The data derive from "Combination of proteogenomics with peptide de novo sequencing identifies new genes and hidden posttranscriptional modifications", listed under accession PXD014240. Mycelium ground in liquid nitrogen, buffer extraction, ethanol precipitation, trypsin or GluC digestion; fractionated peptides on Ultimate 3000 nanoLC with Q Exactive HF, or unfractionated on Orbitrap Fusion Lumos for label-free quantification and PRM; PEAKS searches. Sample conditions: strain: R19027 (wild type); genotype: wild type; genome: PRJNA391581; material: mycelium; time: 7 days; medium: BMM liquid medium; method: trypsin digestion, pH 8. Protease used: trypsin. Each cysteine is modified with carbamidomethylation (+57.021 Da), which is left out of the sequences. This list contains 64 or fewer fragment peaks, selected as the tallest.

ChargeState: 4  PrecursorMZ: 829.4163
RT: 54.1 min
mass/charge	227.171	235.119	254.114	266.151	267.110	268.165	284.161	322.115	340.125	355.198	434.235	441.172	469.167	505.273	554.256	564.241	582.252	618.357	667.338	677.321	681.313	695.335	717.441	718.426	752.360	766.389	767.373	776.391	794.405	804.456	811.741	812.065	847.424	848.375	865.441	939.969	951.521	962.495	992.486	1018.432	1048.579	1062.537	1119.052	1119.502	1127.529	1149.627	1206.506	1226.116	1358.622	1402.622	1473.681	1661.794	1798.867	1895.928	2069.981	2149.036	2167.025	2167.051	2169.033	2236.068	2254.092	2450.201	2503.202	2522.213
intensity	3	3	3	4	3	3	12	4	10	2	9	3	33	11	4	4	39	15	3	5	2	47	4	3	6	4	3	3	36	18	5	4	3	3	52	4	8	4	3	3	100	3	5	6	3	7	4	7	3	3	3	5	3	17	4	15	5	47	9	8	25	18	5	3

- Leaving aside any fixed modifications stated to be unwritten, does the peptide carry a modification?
  No modification to report.

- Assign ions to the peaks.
  434.24: y4; 505.27: y5; 618.36: y6; 804.46: y8; 951.52: y9; 1048.58: y10; 1149.63: y11; 1798.87: y18; 1895.93: y19; 2069.98: y21; 2167.05: y22; 2254.09: y23; 2450.20: y25; 340.13: b3; 469.17: b4; 582.25: b5; 695.34: b6; 794.41: b7; 865.44: b8; 962.50: b9; 2149.04: y22-H2O; 2236.07: y23-H2O; 322.12: b3-H2O; 564.24: b5-H2O; 677.32: b6-H2O; 776.39: b7-H2O; 847.42: b8-H2O; 441.17: a4; 554.26: a5; 667.34: a6; 235.12: internal-PH; 266.15: internal-PVS-H2O; 267.11: internal-HE; 268.17: internal-VAP; 284.16: internal-PVS; 355.20: internal-APVS

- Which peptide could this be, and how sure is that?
  1. SDHELLVAPVSPSSPHSSSGGHTPFSVLAGTTR (prob. 99%)

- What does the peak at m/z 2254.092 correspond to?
  What appears at m/z 2254.092 is y23, namely the last 23 residues (SPSSPHSSSGGHTPFSVLAGTTR), charge 1+.

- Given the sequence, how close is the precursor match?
  The theoretical m/z is 829.4155, which gives an error of +1.0 ppm.